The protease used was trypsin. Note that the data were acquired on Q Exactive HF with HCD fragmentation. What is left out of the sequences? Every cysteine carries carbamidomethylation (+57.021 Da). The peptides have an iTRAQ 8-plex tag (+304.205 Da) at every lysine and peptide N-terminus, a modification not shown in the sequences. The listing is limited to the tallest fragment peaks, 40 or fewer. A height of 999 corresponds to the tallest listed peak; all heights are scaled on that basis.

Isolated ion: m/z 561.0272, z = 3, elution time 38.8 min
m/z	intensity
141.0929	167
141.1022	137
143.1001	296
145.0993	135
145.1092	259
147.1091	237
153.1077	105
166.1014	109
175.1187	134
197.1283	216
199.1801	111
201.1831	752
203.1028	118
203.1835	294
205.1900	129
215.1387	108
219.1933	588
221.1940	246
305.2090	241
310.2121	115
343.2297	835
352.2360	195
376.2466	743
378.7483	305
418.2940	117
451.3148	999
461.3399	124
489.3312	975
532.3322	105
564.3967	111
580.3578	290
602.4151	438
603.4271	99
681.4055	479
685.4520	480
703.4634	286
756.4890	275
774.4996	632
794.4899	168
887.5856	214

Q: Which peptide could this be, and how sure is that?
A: ALITAIITEK, 99%

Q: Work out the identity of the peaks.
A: 451.3148 is y1, 489.3312 is b2, 376.2466 is b1, 774.4996 is b5, 685.4520 is b4-H2O, 681.4055 is y3, 602.4151 is b3, 580.3578 is y2, 703.4634 is b4, 756.4890 is b5-H2O, 305.2090 is intact tag, 197.1283 is int IT-H2O, 887.5856 is b6, 794.4899 is y4, 461.3399 is a2, 215.1387 is int IT

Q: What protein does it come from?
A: Methylthioribose-1-phosphate isomerase (mtnA, B0JPT8), residues 330 to 339.

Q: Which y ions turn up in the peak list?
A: y1, y2, y3 and y4.

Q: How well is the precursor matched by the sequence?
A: The error is -2.9 ppm relative to the theoretical m/z of 561.0288.

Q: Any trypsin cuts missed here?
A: No missed sites.